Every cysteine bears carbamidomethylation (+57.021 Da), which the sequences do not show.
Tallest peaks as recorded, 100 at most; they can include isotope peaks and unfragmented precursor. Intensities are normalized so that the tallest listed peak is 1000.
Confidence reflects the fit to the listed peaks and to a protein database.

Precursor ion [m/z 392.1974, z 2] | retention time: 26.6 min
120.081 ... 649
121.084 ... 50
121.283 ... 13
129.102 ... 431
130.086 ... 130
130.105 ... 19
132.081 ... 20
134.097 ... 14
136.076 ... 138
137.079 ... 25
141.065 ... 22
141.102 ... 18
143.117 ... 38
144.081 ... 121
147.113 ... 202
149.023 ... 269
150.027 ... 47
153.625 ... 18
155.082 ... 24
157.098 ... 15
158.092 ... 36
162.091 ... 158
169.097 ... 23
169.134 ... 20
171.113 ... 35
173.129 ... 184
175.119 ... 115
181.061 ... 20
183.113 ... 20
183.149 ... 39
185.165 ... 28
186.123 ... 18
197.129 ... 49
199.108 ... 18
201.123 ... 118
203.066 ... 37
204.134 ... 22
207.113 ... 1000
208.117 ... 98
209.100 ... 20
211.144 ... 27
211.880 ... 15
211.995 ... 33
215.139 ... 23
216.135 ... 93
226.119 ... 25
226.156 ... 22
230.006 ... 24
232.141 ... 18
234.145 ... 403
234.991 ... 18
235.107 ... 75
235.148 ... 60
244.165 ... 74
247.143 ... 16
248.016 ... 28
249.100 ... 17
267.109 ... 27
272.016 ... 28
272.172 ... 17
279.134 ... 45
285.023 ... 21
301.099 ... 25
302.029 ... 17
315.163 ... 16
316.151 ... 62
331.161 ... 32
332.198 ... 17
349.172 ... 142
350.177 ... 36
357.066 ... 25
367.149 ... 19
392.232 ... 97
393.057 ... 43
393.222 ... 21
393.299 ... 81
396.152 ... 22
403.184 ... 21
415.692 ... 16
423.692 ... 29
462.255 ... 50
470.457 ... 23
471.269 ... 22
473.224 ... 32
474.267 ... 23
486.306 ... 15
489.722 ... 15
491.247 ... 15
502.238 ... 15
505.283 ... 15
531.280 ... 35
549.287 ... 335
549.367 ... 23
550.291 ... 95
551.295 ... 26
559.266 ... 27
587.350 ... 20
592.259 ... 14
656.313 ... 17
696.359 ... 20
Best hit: SFSLDSK
Probability: 0.99
Modified residues: none
Chemical formula: C34H54N8O13
Precursor mass error: -1.0 ppm
Share of listed intensity explained: 63%
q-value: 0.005
Measured neutral mass: 782.380 Da
Fragment assignments:
147.113	y1+
234.145	y2+
349.172	y3+
462.255	y4+
549.287	y5+
696.359	y6+
235.107	b2+
129.102	y1-H2O+
130.086	y1-NH3+
216.135	y2-H2O+
331.161	y3-H2O+
531.280	y5-H2O+
207.113	a2+
173.129	internal-SL-CO
183.113	internal-SL-H2O
201.123	internal-SL
203.066	internal-DS
316.151	internal-SLD
403.184	internal-SLDS
120.081	F immonium
121.084	F immonium iso1
130.105	y1-H2O+ iso1
208.117	a2+ iso1
235.148	y2+ iso1
350.177	y3+ iso1
550.291	y5+ iso1
551.295	y5+ iso2

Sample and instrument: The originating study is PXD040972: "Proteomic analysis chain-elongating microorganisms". Cell pellets lysed by bead beating in TEAB/NaDOC/B-PER, TCA precipitation, reduction, alkylation, trypsin digestion, HLB SPE; nanoLC C18 (EASY-nLC 1200) with Q Exactive Plus Orbitrap, DDA top 10, label-free quantification. Sample conditions: organism: Clostridium kluyveri-dominated enrichment culture; material: cell pellet; medium: mineral medium. Digestion enzyme: trypsin. The fragmentation method was HCD.